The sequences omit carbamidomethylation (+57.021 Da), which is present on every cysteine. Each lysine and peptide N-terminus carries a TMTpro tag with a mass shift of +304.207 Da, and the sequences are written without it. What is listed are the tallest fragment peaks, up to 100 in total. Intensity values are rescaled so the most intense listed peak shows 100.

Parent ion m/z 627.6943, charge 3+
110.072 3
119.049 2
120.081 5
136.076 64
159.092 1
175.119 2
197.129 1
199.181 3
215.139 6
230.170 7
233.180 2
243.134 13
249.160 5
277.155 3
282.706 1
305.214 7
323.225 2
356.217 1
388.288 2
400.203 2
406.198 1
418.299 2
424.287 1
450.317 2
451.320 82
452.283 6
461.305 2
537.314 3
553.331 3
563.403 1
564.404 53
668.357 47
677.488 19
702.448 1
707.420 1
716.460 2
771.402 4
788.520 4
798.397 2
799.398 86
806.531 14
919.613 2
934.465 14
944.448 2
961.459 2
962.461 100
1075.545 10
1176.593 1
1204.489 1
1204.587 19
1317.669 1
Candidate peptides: {"FTDMYIELIK": 0.99}
PTMs: only the fixed ones
Monoisotopic mass: 1880.0615 Da
Matched intensity: 93%
Bonds covered: 9 of 9
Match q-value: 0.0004
Source protein: Atypical kinase COQ8A, mitochondrial (COQ8A, A0A9F2WD58)
Position in protein: 520-529
Species: Python bivittatus
Precursor neutral mass: 1880.061 Da
Annotated peaks: 962.461 (b5); 799.398 (b4); 451.320 (y1); 136.076 (Y immonium); 564.404 (y2); 668.357 (b3); 1204.587 (b7); 677.488 (y3); 934.465 (a5); 806.531 (y4); 243.134 (int. IE); 1075.545 (b6); 305.214 (whole tag); 215.139 (int. IE-CO); 452.283 (b1); 120.081 (F immonium); 249.160 (int. YI-CO); 771.402 (a4); 788.520 (y4-H2O); 553.331 (b2); 277.155 (int. YI); 944.448 (b5-H2O); 919.613 (y5); 282.706 (y2^2); 356.217 (int. IEL); 406.198 (int. YIE); 1317.669 (b8); 1176.593 (a7); 424.287 (a1)

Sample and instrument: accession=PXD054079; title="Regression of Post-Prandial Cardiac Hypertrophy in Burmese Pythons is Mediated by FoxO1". Taxonomy: Python bivittatus. The sample: material: heart ventricle tissue; mixed: pooled feeding timepoints (TMT multiplex). Protease used: trypsin. MS instrument: Q Exactive HF-X. Fragments with a clear isotope pattern were recalculated as singly charged ions.